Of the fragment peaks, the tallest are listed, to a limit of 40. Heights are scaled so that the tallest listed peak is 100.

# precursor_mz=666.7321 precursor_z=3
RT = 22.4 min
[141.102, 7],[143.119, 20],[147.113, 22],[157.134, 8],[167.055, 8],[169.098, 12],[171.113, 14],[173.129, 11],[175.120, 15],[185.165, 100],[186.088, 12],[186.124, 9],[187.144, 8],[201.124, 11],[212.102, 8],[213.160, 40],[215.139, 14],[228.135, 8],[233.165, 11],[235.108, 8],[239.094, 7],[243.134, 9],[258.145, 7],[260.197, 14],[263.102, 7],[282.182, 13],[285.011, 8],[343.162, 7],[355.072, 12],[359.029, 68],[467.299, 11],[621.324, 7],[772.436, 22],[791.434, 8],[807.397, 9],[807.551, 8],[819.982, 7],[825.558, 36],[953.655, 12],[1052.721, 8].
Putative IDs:
1. VLFDSGQAQVKPAGLKVLK (confidence 90%)
PTMs: none
Theoretical neutral mass: 1997.1673 Da
Precursor mass error: +3.6 ppm
Intensity explained: 40%
Backbone bonds with an ion: 7 of 18
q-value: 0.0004
From protein: OmpA-like domain-containing protein (NITMOv2_2507, A0A0K2GD97)
Location: 390-408
Taxon: Nitrospira moscoviensis
Precursor neutral mass: 1997.174 Da
Order not shown by the fragments: V1-L2, D4-Q9, P12-V17
Annotated peaks: 185.165 a2, 213.160 b2, 825.558 y8, 147.113 y1, 260.197 y2, 953.655 y9, 467.299 int. PAGLK, 1052.721 y10, 819.982 y16(2+)

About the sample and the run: Source organism: Nitrospira moscoviensis. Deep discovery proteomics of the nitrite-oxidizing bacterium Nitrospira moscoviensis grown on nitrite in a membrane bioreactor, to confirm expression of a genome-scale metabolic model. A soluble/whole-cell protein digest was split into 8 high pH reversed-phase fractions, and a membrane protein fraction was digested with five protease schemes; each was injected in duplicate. Experimental condition: strain: M-1; genome: NZ_CP011801.1; material: cells; medium: NOB mineral salts medium with nitrite; setting: membrane bioreactor, steady state; extract: membrane protein fraction (DDM solubilised). Proteins were digested with trypsin. The mass spectrometer used for acquisition was Q Exactive.